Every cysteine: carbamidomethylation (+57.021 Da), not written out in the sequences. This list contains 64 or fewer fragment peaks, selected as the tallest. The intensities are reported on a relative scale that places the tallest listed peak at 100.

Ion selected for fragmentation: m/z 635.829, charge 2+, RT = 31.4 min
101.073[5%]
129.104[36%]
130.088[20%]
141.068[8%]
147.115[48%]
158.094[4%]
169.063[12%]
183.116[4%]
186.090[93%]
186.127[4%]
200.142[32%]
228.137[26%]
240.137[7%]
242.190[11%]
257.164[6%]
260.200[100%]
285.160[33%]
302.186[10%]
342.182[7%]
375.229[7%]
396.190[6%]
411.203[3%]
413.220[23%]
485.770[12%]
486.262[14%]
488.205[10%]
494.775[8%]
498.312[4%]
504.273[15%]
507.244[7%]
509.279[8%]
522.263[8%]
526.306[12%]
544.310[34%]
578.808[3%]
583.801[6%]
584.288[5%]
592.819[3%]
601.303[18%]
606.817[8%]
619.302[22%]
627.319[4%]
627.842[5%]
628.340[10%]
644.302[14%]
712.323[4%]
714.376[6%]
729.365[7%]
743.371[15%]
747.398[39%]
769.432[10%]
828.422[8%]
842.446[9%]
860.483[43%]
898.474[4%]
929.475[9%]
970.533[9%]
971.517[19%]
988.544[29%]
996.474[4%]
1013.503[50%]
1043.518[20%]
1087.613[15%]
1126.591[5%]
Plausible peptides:
- NINSVVHCATR - 0.99
Modified residues: only the fixed ones | Chemical formula: C51H87N19O17S | Backbone bonds with an ion: 7 of 10 | Protein match: PTS system sucrose-specific EIIBCA component (RAK27_10080, A0AAW9JWL4) | Species: Carnobacterium maltaromaticum | Precursor neutral mass: 1269.643 Da
Identified fragments:
101.073[5%] "n/a"
129.104[36%] "n/a"
130.088[20%] "n/a"
141.068[8%] "n/a"
147.115[48%] "n/a"
158.094[4%] "y1-NH3"
169.063[12%] "n/a"
183.116[4%] "n/a"
186.090[93%] "n/a"
186.127[4%] "n/a"
200.142[32%] "a2"
228.137[26%] "b2"
240.137[7%] "n/a"
242.190[11%] "n/a"
257.164[6%] "n/a"
260.200[100%] "n/a"
285.160[33%] "n/a"
302.186[10%] "n/a"
342.182[7%] "b3"
375.229[7%] "n/a"
396.190[6%] "n/a"
411.203[3%] "b4-H2O"
413.220[23%] "n/a"
485.770[12%] "n/a"
486.262[14%] "n/a"
488.205[10%] "n/a"
494.775[8%] "n/a"
498.312[4%] "n/a"
504.273[15%] "n/a"
507.244[7%] "y4"
509.279[8%] "n/a"
522.263[8%] "y9²⁺"
526.306[12%] "n/a"
544.310[34%] "n/a"
578.808[3%] "y10²⁺"
583.801[6%] "n/a"
584.288[5%] "n/a"
592.819[3%] "n/a"
601.303[18%] "n/a"
606.817[8%] "n/a"
619.302[22%] "n/a"
627.319[4%] "precursor-NH3²⁺"
627.842[5%] "n/a"
628.340[10%] "n/a"
644.302[14%] "y5"
712.323[4%] "n/a"
714.376[6%] "n/a"
729.365[7%] "n/a"
743.371[15%] "y6"
747.398[39%] "n/a"
769.432[10%] "n/a"
828.422[8%] "n/a"
842.446[9%] "y7"
860.483[43%] "n/a"
898.474[4%] "n/a"
929.475[9%] "y8"
970.533[9%] "n/a"
971.517[19%] "n/a"
988.544[29%] "n/a"
996.474[4%] "n/a"
1013.503[50%] "n/a"
1043.518[20%] "y9"
1087.613[15%] "n/a"
1126.591[5%] "n/a"

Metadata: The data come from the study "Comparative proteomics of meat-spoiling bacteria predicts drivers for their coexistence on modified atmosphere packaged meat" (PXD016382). Digestion enzyme: trypsin. Tandem mass spectra were obtained on Q Exactive HF-X by means of HCD fragmentation.